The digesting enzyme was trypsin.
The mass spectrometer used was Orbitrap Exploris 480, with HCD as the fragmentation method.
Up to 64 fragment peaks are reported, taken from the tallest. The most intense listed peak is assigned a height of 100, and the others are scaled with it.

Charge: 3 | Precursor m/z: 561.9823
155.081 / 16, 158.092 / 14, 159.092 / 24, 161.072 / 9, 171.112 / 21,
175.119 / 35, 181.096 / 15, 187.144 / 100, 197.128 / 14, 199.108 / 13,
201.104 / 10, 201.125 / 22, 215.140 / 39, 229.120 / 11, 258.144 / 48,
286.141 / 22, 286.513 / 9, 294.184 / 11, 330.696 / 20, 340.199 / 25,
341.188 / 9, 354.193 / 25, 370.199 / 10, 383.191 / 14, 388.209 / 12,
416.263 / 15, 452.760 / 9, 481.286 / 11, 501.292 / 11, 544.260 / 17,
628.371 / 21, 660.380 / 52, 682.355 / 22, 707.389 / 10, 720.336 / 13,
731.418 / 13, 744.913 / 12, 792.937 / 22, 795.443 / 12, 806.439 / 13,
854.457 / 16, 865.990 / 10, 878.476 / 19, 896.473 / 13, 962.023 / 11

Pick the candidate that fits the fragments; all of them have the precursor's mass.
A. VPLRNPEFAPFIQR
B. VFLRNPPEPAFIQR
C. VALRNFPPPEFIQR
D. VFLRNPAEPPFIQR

A fits best.

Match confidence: 99%
Assigned peaks: 175.119: y1+, 416.263: y3+, 660.380: y5+, 330.696: y5++, 731.418: y6+, 878.476: y7+, 792.937: y13++, 197.128: b2+, 806.439: b7+, 158.092: y1-NH3+, 481.286: internal-PLRN